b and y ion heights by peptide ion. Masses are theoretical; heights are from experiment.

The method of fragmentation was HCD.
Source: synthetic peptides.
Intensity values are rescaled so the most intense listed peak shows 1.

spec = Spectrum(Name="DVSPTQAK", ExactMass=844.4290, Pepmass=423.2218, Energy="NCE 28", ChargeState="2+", data={147.113: (0.058, "y1+"), 215.103: (0.365, "b2+"), 218.150: (0.053, "y2+"), 272.658: (0.128, "y5++"), 302.135: (0.071, "b3+"), 316.174: (0.141, "y6++"), 346.208: (0.020, "y3+"), 447.256: (0.079, "y4+"), 544.309: (0.373, "y5+"), 631.341: (1.000, "y6+")})

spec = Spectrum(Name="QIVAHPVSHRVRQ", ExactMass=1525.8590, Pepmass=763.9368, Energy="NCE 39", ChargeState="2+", data={242.150: (0.849, "b2+"), 303.178: (0.150, "y2+"), 341.218: (0.568, "b3+"), 402.246: (0.128, "y3+"), 412.255: (0.236, "b4+"), 489.783: (0.384, "y8++"), 549.314: (0.305, "b5+"), 558.313: (0.270, "y9++"), 593.831: (0.123, "y10++"), 643.365: (0.265, "y11++"), 690.902: (0.285, "b12++"), 699.907: (0.787, "y12++"), 881.506: (0.103, "y7+"), 969.526: (0.108, "b9+"), 978.559: (1.000, "y8+"), 1115.618: (0.165, "y9+"), 1186.655: (0.089, "y10+"), 1285.724: (0.110, "y11+")})

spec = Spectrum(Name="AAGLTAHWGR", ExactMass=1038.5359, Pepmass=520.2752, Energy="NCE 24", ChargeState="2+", data={143.081: (0.126, "b2+"), 175.119: (0.031, "y1+"), 200.103: (0.260, "b3+"), 232.140: (0.132, "y2+"), 313.187: (0.161, "b4+"), 313.662: (0.015, "y5++"), 364.185: (0.201, "y6++"), 414.235: (0.112, "b5+"), 418.220: (0.269, "y3+"), 420.727: (0.153, "y7++"), 449.238: (1.000, "y8++"), 484.757: (0.379, "y9++"), 555.279: (0.400, "y4+"), 622.331: (0.135, "b7+"), 626.316: (0.420, "y5+"), 727.363: (0.916, "y6+"), 808.410: (0.067, "b8+"), 840.448: (0.042, "y7+"), 865.432: (0.028, "b9+"), 897.469: (0.235, "y8+"), 968.506: (0.012, "y9+")})

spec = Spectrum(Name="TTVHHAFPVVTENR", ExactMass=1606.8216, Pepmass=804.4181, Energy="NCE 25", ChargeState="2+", data={289.162: (0.408, "y2+"), 439.230: (0.660, "b4+"), 576.289: (0.526, "b5+"), 585.307: (0.282, "y10++"), 647.326: (0.448, "b6+"), 653.836: (0.918, "y11++"), 703.370: (0.189, "y12++"), 794.394: (0.492, "b7+"), 814.442: (0.863, "y7+"), 961.510: (0.493, "y8+"), 1032.547: (1.000, "y9+"), 1169.606: (0.800, "y10+"), 1319.674: (0.136, "b12+")})

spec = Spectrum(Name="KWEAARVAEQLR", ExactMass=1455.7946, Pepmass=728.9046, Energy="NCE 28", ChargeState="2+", data={175.119: (0.838, "y1+"), 288.203: (0.076, "y2+"), 315.182: (0.079, "b2+"), 416.262: (0.766, "y3+"), 444.224: (0.098, "b3+"), 507.296: (1.000, "y9++"), 571.817: (0.160, "y10++"), 585.307: (0.164, "b10++"), 616.341: (0.139, "y5+"), 641.849: (0.208, "b11++"), 664.857: (0.258, "y11++"), 715.410: (0.230, "y6+"), 742.399: (0.122, "b6+"), 912.505: (0.069, "b8+"), 1013.585: (0.110, "y9+"), 1041.548: (0.489, "b9+"), 1169.606: (0.106, "b10+"), 1282.690: (0.333, "b11+")})

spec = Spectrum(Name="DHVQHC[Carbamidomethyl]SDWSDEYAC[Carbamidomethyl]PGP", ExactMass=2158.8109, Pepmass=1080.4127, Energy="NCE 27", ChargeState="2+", data={116.071: (0.079, "y1+"), 173.092: (0.196, "y2+"), 270.145: (1.000, "y3+"), 430.175: (0.222, "y4+"), 617.279: (0.050, "b5+"), 684.257: (0.060, "b11++"), 748.778: (0.109, "b12++"), 830.310: (0.136, "b13++"), 865.829: (0.142, "b14++"), 945.844: (0.091, "b15++"), 979.369: (0.099, "b8+"), 1165.448: (0.094, "b9+"), 1367.507: (0.052, "b11+"), 1659.613: (0.072, "b13+"), 1730.650: (0.100, "b14+"), 1890.681: (0.212, "b15+")})

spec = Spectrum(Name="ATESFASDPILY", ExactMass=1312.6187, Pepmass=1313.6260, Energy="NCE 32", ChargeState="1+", data={173.092: (0.317, "b2+"), 182.081: (0.080, "y1+"), 295.165: (0.889, "y2+"), 302.135: (0.220, "b3+"), 389.167: (0.573, "b4+"), 408.249: (0.050, "y3+"), 505.302: (1.000, "y4+"), 536.235: (0.357, "b5+"), 607.272: (0.308, "b6+"), 620.329: (0.033, "y5+"), 694.304: (0.088, "b7+"), 809.331: (0.223, "b8+"), 906.384: (0.058, "b9+"), 1019.468: (0.139, "b10+"), 1132.552: (0.045, "b11+")})

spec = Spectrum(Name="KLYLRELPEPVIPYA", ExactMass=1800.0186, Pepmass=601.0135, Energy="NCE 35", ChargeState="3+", data={242.186: (0.035, "b2+"), 253.118: (0.414, "y2+"), 350.171: (1.000, "y3+"), 405.250: (0.018, "b3+"), 458.784: (0.063, "b7++"), 463.255: (0.026, "y4+"), 507.311: (0.100, "b8++"), 518.334: (0.010, "b4+"), 571.832: (0.446, "b9++"), 620.358: (0.849, "b10++"), 669.893: (0.956, "b11++"), 674.435: (0.013, "b5+"), 726.435: (0.240, "b12++"), 774.961: (0.007, "b13++"), 803.477: (0.023, "b6+"), 916.561: (0.126, "b7+"), 1013.614: (0.014, "b8+"), 1142.657: (0.154, "b9+"), 1239.710: (0.005, "b10+"), 1338.778: (0.060, "b11+")})

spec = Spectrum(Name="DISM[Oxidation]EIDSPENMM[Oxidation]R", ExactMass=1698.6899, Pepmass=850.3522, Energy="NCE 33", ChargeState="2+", data={175.119: (0.222, "y1+"), 229.118: (0.267, "b2+"), 316.150: (0.231, "b3+"), 322.154: (0.106, "y2+"), 453.195: (0.089, "y3+"), 463.186: (0.168, "b4+"), 567.238: (0.195, "y4+"), 592.228: (0.463, "b5+"), 696.280: (0.074, "y5+"), 705.312: (0.057, "b6+"), 793.333: (0.740, "y6+"), 880.365: (0.790, "y7+"), 995.392: (1.000, "y8+"), 1108.476: (0.406, "y9+"), 1237.519: (0.313, "y10+"), 1471.586: (0.029, "y12+")})